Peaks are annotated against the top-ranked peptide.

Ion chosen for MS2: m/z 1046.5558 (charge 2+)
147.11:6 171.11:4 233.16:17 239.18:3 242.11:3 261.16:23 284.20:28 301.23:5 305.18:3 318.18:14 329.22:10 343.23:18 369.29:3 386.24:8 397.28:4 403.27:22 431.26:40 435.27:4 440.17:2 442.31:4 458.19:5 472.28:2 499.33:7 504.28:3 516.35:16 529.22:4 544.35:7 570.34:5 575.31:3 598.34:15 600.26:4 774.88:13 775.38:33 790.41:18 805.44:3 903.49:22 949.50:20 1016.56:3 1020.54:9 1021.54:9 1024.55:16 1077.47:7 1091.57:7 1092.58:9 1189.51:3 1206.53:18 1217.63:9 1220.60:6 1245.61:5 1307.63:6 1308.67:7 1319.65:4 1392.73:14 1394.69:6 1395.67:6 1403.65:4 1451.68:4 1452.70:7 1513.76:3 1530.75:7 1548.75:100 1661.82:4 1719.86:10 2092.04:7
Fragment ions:
147.11 → y1
343.23 → y3
472.28 → y4
805.44 → y7
949.50 → y9
1020.54 → y10
1091.57 → y11
1220.60 → y12
1307.63 → y13
1394.69 → y14
1451.68 → y15
1548.75 → y16
774.88 → y16 2+
1661.82 → y17
261.16 → b2
431.26 → b4
544.35 → b5
1530.75 → y16-H2O
233.16 → a2
403.27 → a4
516.35 → a5
171.11 → int(IG)
242.11 → int(PGS)
284.20 → int(IGL)
318.18 → int(FIG)
458.19 → int(PGSSE)
529.22 → int(PGSSEA)
1092.58 → y11 isotope
Best hit: LFIGLPGSSEAAGSGYLEPVK
Estimated confidence: 0.98
Cleavages seen: 14 of 20
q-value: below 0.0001
Protein match: chitinase (SMACR_05265, A0A8S9A6J5)
Protein positions: 276-296
Species: Sordaria macrospora
Observed mass: 2091.097 Da
Order not shown by the fragments: L1-F2, I3-G4, G13-S14, G15-L17, P19-V20

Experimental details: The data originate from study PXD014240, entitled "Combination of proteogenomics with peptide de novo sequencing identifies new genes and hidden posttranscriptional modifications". This one is from Sordaria macrospora. Conditions of this sample: strain: R19027 (wild type); genotype: wild type; genome: PRJNA391581; material: mycelium; time: 7 days; medium: BMM liquid medium; method: trypsin digestion, pH 8. The proteins were cleaved with trypsin.